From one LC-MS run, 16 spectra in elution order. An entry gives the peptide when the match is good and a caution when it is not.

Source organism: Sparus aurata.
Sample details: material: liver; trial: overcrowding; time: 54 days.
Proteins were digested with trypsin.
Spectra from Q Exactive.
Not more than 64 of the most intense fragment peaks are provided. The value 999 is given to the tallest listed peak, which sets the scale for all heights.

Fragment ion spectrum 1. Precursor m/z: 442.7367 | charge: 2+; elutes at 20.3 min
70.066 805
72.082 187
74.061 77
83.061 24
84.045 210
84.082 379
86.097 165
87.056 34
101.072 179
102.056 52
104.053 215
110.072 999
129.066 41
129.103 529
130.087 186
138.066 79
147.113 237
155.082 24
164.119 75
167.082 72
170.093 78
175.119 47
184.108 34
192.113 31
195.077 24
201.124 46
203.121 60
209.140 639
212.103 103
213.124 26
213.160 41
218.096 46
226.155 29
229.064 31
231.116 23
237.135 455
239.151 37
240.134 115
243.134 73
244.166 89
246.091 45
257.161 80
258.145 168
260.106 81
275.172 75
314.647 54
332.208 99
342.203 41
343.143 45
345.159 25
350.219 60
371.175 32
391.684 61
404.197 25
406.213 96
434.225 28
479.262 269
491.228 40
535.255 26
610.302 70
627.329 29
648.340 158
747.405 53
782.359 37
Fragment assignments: 110.072 (imm. H), 209.140 (a2), 129.103 (y1-18), 237.135 (b2), 84.082 (imm. K-17), 479.262 (b4), 147.113 (y1), 104.053 (imm. M), 84.045 (imm. E-18), 72.082 (imm. V), 130.087 (y1-17), 101.072 (imm. Q), 258.145 (y2-17), 86.097 (imm. L/I), 648.340 (y5), 240.134 (b4^2), 332.208 (b3-18), 406.213 (y3), 260.106 (internal-MQ), 257.161 (y2-18), 275.172 (y2), 243.134 (internal-LE), 610.302 (b5), 350.219 (b3), 747.405 (y6), 102.056 (imm. E), 213.160 (internal-VL), 342.203 (internal-VLE), 434.225 (precursor-17^2), 535.255 (y4)
Call: HVLEMQK [0.99]
Mods: none; Precursor mass error: +0.3 ppm; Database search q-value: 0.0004

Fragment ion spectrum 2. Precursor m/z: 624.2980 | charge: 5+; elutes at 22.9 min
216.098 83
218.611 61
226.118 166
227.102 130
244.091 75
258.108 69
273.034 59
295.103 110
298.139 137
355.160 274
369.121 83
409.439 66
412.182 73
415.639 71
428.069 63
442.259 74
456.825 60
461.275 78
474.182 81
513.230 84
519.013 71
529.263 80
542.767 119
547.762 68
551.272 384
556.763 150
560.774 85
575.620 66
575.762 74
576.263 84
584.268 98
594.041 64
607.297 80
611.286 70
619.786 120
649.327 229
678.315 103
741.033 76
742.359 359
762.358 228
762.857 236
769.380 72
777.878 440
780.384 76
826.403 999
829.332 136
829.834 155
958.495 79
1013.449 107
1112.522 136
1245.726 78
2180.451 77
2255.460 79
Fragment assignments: 826.403 (y15^2), 777.878 (y14^2), 551.272 (y15^3), 742.359 (y13^2), 355.160 (internal-PAGE), 649.327 (y11^2), 226.118 (internal-PAG), 556.763 (b11^2), 298.139 (b3), 1112.522 (b11), 227.102 (b2), 1013.449 (b10), 584.268 (b6), 513.230 (b5), 216.098 (internal-NT), 412.182 (b4), 769.380 (b8), 258.108 (internal-AGE), 547.762 (b11-18^2)
Call: PEANTAGKDEVPAGEPAGEPAEERRPEGEK [0.90]
Mods: none; Precursor mass error: -3.5 ppm; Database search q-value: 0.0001; Protein's organism: Sparus aurata

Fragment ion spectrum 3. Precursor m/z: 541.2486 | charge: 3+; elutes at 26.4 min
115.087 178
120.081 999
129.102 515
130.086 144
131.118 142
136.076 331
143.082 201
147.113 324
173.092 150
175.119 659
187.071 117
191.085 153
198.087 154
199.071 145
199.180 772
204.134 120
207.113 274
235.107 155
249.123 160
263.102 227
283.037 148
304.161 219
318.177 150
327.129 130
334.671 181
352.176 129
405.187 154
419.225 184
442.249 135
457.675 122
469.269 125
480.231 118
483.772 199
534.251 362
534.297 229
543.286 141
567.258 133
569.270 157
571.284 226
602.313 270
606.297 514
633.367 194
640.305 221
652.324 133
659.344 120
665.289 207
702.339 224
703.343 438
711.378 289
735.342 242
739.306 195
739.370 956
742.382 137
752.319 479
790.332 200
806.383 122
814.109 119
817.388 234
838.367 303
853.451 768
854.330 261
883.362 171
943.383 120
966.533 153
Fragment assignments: 739.370 (b7), 129.102 (a2), 752.319 (y7), 534.251 (y5), 147.113 (y1), 711.378 (a7), 571.284 (b5), 665.289 (y6), 419.225 (y4), 334.671 (b6^2), 883.362 (y8), 318.177 (y3), 130.086 (y1-17), 543.286 (a5), 204.134 (y2)
Call: VGREEPAMSMDTNGK [0.99]
Mods: none; Precursor mass error: +0.2 ppm; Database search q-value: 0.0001; Protein's organism: Sparus aurata
Further peaks fit a co-eluting peptide: ILGYVSSGKR/2 at m/z 540.31, with 175.119 (y1), 534.297 (y5), 633.367 (y6), 853.451 (y8), 966.533 (y9)

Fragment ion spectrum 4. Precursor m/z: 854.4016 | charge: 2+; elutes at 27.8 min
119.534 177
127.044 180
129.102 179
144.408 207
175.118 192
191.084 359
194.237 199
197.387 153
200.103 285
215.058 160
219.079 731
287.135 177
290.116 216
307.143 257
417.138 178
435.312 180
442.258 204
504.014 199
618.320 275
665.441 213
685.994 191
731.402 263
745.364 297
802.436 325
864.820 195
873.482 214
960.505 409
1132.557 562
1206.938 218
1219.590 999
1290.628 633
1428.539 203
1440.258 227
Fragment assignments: 1219.590 (y12), 219.079 (b2), 1290.628 (y13), 1132.557 (y11), 960.505 (y9), 191.084 (a2), 802.436 (y7), 745.364 (y15^2), 200.103 (internal-AQ), 618.320 (y5), 731.402 (y6), 290.116 (b3), 873.482 (y8), 175.118 (y1), 287.135 (internal-QAS)
Call: SMAQASGDSAALDEAKR [0.99]
Mods: none; Precursor mass error: -0.4 ppm; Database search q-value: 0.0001; Protein's organism: Sparus aurata

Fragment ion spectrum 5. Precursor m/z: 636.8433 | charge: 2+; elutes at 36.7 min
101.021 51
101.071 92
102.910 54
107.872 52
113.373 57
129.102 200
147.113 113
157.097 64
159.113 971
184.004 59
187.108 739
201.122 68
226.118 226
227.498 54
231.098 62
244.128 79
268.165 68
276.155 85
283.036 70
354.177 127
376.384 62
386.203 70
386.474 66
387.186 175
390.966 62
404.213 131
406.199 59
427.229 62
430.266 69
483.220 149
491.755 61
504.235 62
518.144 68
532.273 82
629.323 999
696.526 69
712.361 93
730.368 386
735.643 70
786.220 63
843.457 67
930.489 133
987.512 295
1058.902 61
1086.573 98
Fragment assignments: 629.323 (y5), 159.113 (a2), 187.108 (b2), 730.368 (y6), 987.512 (y9), 226.118 (internal-PQ), 129.102 (y1-18), 387.186 (y3-17), 483.220 (internal-PQQE), 930.489 (y8), 404.213 (y3), 354.177 (internal-PQQ), 147.113 (y1), 1086.573 (y10), 712.361 (y6-18), 101.071 (imm. Q), 276.155 (y2), 532.273 (y4), 244.128 (internal-VGS), 386.203 (y3-18), 201.122 (internal-SI), 268.165 (b3-18), 843.457 (y7), 157.097 (internal-VG)
Call: SVVGSITPQQEK [0.99]
Mods: none; Precursor mass error: -0.1 ppm; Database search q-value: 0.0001

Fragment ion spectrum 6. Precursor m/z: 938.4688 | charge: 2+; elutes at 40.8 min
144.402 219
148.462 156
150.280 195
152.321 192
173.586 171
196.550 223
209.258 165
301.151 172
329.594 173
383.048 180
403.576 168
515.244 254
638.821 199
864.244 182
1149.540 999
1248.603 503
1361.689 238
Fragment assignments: 1149.540 (y11), 1248.603 (y12), 515.244 (b6), 1361.689 (y13), 301.151 (internal-QTA)
Call: DVTAGALVGSDGEEQTAKK [0.60]

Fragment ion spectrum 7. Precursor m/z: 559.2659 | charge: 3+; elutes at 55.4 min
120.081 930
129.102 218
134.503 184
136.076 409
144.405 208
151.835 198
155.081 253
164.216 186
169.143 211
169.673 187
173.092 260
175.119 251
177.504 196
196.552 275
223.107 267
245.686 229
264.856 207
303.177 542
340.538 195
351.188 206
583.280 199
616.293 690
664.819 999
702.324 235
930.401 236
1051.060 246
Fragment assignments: 664.819 (y11^2), 120.081 (imm. F), 616.293 (y5), 303.177 (y2), 173.092 (a2), 155.081 (internal-PG), 175.119 (y1)
Call: EAFPGWSERSPEQR [0.90]
Mods: none; Precursor mass error: +0.5 ppm; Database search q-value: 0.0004; Protein's organism: Sparus aurata

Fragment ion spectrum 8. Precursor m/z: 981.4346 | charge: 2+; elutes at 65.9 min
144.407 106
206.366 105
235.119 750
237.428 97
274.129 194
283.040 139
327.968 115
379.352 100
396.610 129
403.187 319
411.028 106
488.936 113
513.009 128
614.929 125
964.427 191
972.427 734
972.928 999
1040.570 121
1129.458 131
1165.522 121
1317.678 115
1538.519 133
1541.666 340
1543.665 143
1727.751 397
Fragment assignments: 972.928 (precursor-17^2), 235.119 (b2), 972.427 (precursor-18^2), 1727.751 (y15), 1541.666 (y14), 403.187 (b3-18), 964.427 (y9)
Call: HPWTEFAESAEEGNTTR [0.60]

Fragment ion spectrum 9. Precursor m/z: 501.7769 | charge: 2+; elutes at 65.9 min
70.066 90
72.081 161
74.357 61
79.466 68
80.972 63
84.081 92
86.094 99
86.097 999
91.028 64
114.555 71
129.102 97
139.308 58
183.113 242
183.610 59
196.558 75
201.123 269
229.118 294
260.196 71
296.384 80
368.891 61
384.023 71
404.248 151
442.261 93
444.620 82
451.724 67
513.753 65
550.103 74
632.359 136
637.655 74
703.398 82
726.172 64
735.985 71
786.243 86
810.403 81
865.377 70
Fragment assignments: 86.097 (imm. L/I), 229.118 (b2), 201.123 (a2), 404.248 (y4), 632.359 (y6), 129.102 (y1-18), 84.081 (imm. K-17), 703.398 (y7), 260.196 (y2)
Call: LDAADLGSIK [0.99]
Mods: none; Precursor mass error: -0.1 ppm; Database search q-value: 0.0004

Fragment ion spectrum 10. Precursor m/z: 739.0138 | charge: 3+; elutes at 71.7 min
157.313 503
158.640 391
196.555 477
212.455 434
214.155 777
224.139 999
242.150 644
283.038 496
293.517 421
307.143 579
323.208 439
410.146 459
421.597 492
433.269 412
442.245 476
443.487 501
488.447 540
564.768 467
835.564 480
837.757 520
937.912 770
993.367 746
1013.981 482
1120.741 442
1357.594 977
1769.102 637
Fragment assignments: 224.139 (b2-18), 1357.594 (y11), 214.155 (a2), 937.912 (y16^2), 993.367 (y8-17), 242.150 (b2), 307.143 (y2), 323.208 (b3-18)
Call: QLVPGSEFPLHQENSNMC(+57.02)K [0.60]

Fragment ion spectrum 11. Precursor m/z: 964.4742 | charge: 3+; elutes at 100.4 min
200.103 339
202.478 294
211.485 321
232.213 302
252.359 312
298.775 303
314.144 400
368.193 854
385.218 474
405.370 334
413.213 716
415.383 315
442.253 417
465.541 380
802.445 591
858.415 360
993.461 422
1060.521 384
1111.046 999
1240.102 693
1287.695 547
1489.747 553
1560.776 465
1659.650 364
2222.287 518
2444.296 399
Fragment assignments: 413.213 (b5), 1240.102 (y21^2), 802.445 (y7), 1489.747 (y13), 1287.695 (y11), 385.218 (a5), 1560.776 (y14), 314.144 (b4), 200.103 (b3)
Call: AGANVMQTFTFYASDDKLENRGQSLK [0.90]
Mods: none; Precursor mass error: +3.0 ppm; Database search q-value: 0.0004

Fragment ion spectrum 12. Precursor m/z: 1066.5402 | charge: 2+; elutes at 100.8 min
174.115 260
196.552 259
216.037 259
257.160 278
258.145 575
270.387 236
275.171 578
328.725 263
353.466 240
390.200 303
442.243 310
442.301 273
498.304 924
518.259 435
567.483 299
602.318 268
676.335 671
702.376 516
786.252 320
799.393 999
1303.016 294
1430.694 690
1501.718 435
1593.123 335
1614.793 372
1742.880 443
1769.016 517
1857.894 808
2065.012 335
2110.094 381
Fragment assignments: 799.393 (b7), 498.304 (b4), 1857.894 (b16), 1430.694 (b12), 275.171 (y2), 258.145 (y2-17), 702.376 (y6), 1742.880 (b15), 518.259 (y4), 1501.718 (b13), 1614.793 (b14), 390.200 (y3), 257.160 (y2-18)
Call: RLLDGEDFQLQDALQDQK [0.90]
Mods: none; Precursor mass error: +5.3 ppm; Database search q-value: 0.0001; Protein's organism: Sparus aurata

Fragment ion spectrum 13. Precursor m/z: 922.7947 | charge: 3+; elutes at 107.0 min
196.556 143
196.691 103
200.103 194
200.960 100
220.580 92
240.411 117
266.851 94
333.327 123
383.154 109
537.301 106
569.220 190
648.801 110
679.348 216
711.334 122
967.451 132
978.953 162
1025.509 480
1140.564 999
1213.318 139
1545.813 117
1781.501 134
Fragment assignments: 1140.564 (y21^2), 679.348 (y6), 200.103 (b2), 978.953 (y18^2), 711.334 (y13^2)
Call: AQSSIPLLGYTVDDSARPTDGQATFR [0.60]

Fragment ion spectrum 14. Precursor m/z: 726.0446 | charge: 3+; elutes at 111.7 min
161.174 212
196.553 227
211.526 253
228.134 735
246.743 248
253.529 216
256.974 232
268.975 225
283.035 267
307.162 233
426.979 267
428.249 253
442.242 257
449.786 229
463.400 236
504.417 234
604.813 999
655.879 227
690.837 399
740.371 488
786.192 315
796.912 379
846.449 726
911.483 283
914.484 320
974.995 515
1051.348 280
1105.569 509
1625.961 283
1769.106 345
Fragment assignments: 604.813 (y10^2), 228.134 (b2), 846.449 (y15^2), 974.995 (y18^2), 740.371 (y13^2), 690.837 (y12^2), 796.912 (y14^2), 914.484 (y7-17)
Call: LNAGEVIVGDGGYVMQLERR [0.45]; LNAGEVLVGDGGYVMQLERR [0.45]
Leucine and isoleucine cannot be told apart here.

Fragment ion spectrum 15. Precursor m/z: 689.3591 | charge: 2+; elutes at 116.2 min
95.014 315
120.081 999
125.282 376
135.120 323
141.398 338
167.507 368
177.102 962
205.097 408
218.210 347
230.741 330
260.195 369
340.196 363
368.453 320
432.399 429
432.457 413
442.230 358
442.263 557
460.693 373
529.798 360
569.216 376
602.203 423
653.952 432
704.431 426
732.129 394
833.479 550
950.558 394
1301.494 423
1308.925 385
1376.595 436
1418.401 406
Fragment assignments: 120.081 (imm. F), 177.102 (a2), 833.479 (y7), 704.431 (y6), 205.097 (b2), 260.195 (y2), 529.798 (y9^2)
Call: GFDPQESMLLLK [0.90]
Mods: none; Precursor mass error: +1.9 ppm; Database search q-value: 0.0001; Protein's organism: Sparus aurata

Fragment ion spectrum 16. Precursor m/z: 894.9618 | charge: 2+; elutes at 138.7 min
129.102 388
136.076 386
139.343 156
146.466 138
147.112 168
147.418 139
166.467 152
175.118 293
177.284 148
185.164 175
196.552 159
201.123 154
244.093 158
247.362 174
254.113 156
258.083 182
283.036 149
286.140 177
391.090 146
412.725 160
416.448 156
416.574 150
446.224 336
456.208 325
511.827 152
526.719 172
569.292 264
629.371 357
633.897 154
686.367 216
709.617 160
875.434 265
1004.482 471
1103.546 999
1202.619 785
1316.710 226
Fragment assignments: 1103.546 (y9), 1202.619 (y10), 1004.482 (y8), 629.371 (y5), 456.208 (b5-18), 175.118 (y1), 875.434 (y7), 569.292 (b6-18), 686.367 (b7), 286.140 (internal-DGL)
Call: TSDGLLVVEMDLNLNR [0.90]
Mods: none; Precursor mass error: +0.2 ppm; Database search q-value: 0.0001; Protein's organism: Sparus aurata